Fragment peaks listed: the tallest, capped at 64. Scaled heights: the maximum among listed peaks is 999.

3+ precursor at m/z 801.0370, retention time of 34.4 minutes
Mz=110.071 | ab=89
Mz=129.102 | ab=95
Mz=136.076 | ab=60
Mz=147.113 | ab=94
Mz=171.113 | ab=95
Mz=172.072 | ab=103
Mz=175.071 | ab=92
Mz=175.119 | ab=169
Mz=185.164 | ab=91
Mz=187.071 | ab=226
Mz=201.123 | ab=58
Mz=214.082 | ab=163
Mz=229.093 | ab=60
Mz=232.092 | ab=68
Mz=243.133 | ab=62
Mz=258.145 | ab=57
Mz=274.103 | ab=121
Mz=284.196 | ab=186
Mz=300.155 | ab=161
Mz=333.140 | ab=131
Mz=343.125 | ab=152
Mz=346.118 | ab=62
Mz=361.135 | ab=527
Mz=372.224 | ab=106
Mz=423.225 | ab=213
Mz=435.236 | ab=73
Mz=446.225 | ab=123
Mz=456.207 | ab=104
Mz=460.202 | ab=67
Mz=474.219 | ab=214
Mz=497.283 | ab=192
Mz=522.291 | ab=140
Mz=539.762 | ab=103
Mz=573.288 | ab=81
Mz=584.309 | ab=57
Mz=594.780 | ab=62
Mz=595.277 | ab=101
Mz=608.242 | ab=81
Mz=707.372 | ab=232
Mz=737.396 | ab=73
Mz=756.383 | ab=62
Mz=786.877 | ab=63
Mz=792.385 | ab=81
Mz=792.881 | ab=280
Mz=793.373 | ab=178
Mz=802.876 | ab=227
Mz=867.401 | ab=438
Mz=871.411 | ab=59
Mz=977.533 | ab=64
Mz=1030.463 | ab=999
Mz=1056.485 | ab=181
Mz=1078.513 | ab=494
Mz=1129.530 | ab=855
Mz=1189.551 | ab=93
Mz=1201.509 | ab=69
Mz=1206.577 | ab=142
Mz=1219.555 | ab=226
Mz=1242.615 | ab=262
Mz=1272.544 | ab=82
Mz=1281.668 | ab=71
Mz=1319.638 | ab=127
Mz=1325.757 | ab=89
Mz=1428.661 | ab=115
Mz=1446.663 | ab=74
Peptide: NGGETSEMYLIQPEDSSKPYR, 90%
Mods: none
Formula: C102H157N27O38S
Calculated monoisotopic mass: 2400.0904 Da
Precursor mass error: -0.5 ppm
Bonds covered: 7 of 20
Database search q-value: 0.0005
Source protein: Fibrinogen beta chain (FGB, A0AAA9RU55)
Position in protein: 333-353
Precursor neutral mass: 2400.089 Da
Order taken from the database: N1-G2, E4-I11, P13-D15, S16-K18, P19-Y20
Marked peaks:
1078.513  y(9)
175.119  y(1)
1206.577  y(10)
539.762  y(9) 2+
172.072  b(2)
595.277  y(10)-NH3 2+
1189.551  y(10)-NH3
737.396  y(6)
435.236  y(3)
594.780  y(10)-H2O 2+
136.076  Y immonium
229.093  b(3)
Likely co-fragmented peptide: SSGEIVYC[+57.0215]GQVFEK, 2+, precursor 801.87. Ions: y(1) 147.113, b(2) 175.071, b(3) 232.092, b(4) 361.135, y(3) 423.225, b(5) 474.219, y(4) 522.291, b(6) 573.288, y(6) 707.372, y(7) 867.401, y(8) 1030.463, y(9) 1129.530, y(10) 1242.615

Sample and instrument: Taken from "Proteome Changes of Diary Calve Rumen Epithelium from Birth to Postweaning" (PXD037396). Organism of origin: Bos taurus. Experimental condition: strain: Holstein; material: rumen epithelium. enzyme=trypsin. Peptides were fragmented with HCD and the spectra were recorded on Q Exactive HF.